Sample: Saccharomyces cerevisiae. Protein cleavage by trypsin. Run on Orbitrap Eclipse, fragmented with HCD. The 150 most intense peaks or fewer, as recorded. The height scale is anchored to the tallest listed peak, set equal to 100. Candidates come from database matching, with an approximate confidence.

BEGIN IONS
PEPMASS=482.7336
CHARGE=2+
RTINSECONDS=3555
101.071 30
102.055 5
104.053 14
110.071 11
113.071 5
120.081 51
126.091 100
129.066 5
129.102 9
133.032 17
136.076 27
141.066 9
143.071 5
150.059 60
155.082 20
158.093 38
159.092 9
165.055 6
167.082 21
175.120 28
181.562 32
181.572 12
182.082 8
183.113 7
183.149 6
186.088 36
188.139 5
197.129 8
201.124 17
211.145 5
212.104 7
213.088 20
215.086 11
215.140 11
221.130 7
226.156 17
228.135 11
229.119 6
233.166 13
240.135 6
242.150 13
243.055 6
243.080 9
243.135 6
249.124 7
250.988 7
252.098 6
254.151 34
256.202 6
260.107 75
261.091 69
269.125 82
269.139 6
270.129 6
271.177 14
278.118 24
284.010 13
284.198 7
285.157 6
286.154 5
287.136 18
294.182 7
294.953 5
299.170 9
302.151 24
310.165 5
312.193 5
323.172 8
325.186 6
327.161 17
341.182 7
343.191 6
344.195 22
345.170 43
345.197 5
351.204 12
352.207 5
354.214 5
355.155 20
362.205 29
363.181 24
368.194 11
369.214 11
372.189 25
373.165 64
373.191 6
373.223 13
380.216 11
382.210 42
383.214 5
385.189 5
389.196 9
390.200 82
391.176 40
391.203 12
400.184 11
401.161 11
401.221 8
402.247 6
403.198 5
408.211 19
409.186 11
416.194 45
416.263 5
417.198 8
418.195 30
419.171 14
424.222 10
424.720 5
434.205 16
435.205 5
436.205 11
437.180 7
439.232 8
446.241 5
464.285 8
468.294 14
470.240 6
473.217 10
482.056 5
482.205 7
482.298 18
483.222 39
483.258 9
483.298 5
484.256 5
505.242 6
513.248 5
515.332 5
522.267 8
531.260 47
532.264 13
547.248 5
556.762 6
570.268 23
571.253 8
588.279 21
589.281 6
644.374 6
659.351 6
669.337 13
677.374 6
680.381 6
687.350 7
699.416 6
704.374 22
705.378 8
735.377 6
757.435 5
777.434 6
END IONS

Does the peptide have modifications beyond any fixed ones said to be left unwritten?
No reportable modification.

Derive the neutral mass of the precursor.
Neutral mass = 2 × (m/z − 1.00728) = 963.453 Da.

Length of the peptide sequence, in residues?
Peptide length = 9 residues.

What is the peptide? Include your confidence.
  NATFPGVQM (confidence 0.99)

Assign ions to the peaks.
101.071  imm(Q)
104.053  imm(M)
120.081  imm(F)
150.059  y(1)
158.093  a(2)
186.088  b(2)
254.151  internal PGV
260.107  y(2)-H2O
261.091  y(2)-NH3
269.125  b(3)-H2O
270.129  b(3)-H2O 13C
278.118  y(2)
285.157  internal GVQ
287.136  b(3)
302.151  internal FPG
382.210  internal PGVQ
383.214  internal PGVQ 13C
401.221  internal FPGV
403.198  internal TFPG
416.194  b(4)-H2O
417.198  b(4)-H2O 13C
434.205  b(4)
435.205  b(4) 13C
513.248  b(5)-H2O
531.260  b(5)
532.264  b(5) 13C
570.268  b(6)-H2O
571.253  b(6)-NH3
588.279  b(6)
589.281  b(6) 13C
659.351  a(7)
669.337  b(7)-H2O
687.350  b(7)